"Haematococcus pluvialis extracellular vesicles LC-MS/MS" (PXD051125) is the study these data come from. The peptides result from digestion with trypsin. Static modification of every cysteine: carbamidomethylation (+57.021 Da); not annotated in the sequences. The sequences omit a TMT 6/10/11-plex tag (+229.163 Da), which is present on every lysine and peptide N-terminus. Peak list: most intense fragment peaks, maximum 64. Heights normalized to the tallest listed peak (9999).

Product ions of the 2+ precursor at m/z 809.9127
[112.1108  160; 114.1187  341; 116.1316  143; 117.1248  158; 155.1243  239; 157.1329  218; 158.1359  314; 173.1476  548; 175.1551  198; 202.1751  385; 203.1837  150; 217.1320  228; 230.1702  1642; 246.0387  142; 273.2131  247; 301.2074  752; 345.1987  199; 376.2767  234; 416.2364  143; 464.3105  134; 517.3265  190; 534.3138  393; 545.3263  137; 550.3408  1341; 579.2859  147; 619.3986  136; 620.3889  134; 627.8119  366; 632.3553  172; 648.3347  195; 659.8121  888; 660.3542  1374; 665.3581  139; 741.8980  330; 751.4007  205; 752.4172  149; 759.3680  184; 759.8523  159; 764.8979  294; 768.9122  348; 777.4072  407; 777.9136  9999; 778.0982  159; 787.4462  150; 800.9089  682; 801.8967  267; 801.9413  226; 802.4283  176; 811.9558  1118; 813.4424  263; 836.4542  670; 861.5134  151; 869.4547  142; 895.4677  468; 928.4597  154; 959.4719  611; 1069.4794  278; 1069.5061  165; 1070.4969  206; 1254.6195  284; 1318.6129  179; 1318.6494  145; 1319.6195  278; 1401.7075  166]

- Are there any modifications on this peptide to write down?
  Yes, record oxidation on M5.

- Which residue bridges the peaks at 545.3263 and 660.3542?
  The gap amounts to 115.0279; the matching residue is aspartate (D) at residue mass 115.0269.

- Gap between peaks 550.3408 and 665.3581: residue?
  Peak-to-peak difference 115.0173; matches aspartate (D), residue mass 115.0269.

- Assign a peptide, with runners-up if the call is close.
  APFDM(ox)FDSSK
Estimated probability: 0.99

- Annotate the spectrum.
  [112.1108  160 unknown; 114.1187  341 unknown; 116.1316  143 unknown; 117.1248  158 unknown; 155.1243  239 unknown; 157.1329  218 unknown; 158.1359  314 unknown; 173.1476  548 unknown; 175.1551  198 unknown; 202.1751  385 unknown; 203.1837  150 unknown; 217.1320  228 unknown; 230.1702  1642 whole tag; 246.0387  142 unknown; 273.2131  247 a1; 301.2074  752 b1; 345.1987  199 unknown; 376.2767  234 y1; 416.2364  143 unknown; 464.3105  134 unknown; 517.3265  190 a3; 534.3138  393 unknown; 545.3263  137 b3; 550.3408  1341 y3; 579.2859  147 unknown; 619.3986  136 unknown; 620.3889  134 unknown; 627.8119  366 y9-CH4SO^2+; 632.3553  172 a4; 648.3347  195 y4-NH3; 659.8121  888 y9^2+; 660.3542  1374 b4; 665.3581  139 y4; 741.8980  330 unknown; 751.4007  205 unknown; 752.4172  149 unknown; 759.3680  184 unknown; 759.8523  159 unknown; 764.8979  294 unknown; 768.9122  348 unknown; 777.4072  407 unknown; 777.9136  9999 parent-CH4SO^2+; 778.0982  159 unknown; 787.4462  150 unknown; 800.9089  682 parent-H2O^2+; 801.8967  267 unknown; 801.9413  226 unknown; 802.4283  176 unknown; 811.9558  1118 unknown; 813.4424  263 unknown; 836.4542  670 unknown; 861.5134  151 unknown; 869.4547  142 unknown; 895.4677  468 y6-CH4SO; 928.4597  154 unknown; 959.4719  611 y6; 1069.4794  278 b7; 1069.5061  165 unknown; 1070.4969  206 unknown; 1254.6195  284 y9-CH4SO; 1318.6129  179 y9; 1318.6494  145 unknown; 1319.6195  278 y9 isotope; 1401.7075  166 unknown]

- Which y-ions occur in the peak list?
  y1, y3, y4, y6 and y9.

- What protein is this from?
  Heat shock protein 90 (HaLaN_26538, A0A6A0A6F3, Haematococcus lacustris), residues 286 to 295 (other genes whose proteins hold it: 1).